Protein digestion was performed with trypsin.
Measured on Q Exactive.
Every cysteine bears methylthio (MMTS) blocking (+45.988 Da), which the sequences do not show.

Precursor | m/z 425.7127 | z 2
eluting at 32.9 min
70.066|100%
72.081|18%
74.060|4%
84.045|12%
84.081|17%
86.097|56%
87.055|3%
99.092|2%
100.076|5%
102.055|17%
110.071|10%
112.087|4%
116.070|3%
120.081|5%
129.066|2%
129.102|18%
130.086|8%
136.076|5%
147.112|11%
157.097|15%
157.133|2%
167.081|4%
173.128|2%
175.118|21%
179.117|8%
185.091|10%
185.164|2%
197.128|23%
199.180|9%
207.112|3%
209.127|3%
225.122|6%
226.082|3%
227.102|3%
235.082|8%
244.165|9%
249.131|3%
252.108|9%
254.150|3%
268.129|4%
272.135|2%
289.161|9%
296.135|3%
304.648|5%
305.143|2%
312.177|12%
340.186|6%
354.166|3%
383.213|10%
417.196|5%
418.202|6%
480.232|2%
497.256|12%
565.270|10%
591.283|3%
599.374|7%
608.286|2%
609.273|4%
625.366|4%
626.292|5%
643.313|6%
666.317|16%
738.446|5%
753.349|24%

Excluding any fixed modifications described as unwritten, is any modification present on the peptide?
Yes; cyclisation to pyroglutamate on the N-terminus.

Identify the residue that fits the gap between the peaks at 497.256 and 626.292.
The residue mass of glutamate (E) is 129.043, which matches the gap of 129.036.

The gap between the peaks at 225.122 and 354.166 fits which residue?
Observed difference: 129.044. Matching residue: glutamate (E). Residue mass: 129.043.

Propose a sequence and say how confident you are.
(pyro)-QLENAHR - 99%

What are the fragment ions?
84.045 a1 | 86.097 imm L/I | 87.055 imm N | 102.055 imm E | 110.071 imm H | 112.087 imm R-NH3 | 175.118 y1 | 197.128 a2 | 207.112 b2-H2O | 225.122 b2 | 249.131 y4++ | 304.648 y5-H2O++ | 312.177 y2 | 354.166 b3 | 383.213 y3 | 417.196 parent-NH3++ | 480.232 y4-NH3 | 497.256 y4 | 608.286 y5-H2O | 609.273 y5-NH3 | 626.292 y5

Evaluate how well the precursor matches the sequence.
The calculated m/z comes out at 425.7119, for an error of +1.8 ppm.

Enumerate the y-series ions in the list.
y1, y2, y3, y4 and y5.

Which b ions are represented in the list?
b2 and b3.

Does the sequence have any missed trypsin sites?
The peptide contains none.